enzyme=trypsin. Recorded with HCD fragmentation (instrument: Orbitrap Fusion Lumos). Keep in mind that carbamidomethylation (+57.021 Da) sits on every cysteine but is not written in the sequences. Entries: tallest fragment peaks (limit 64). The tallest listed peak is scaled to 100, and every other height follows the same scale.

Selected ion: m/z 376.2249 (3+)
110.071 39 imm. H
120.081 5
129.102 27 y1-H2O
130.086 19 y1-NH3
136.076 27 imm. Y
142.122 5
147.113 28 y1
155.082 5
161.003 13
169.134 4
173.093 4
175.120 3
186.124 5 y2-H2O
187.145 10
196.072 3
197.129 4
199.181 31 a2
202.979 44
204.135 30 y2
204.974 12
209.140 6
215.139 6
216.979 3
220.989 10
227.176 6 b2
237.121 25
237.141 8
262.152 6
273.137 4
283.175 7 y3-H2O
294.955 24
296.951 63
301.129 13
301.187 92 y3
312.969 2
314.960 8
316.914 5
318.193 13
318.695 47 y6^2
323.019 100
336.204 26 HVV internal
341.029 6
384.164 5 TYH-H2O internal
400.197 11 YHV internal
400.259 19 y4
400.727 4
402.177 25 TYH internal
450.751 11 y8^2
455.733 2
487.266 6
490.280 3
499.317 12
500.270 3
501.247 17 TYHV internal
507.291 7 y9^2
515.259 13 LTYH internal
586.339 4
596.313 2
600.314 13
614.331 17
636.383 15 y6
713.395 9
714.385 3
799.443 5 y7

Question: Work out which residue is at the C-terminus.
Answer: Lysine (K)

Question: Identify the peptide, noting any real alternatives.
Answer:
  ILTYHVVPGK (prob. 0.99)

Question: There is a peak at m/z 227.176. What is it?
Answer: The ion b2 gives the peak at m/z 227.176; it corresponds to the first 2 residues (IL), charge 1+.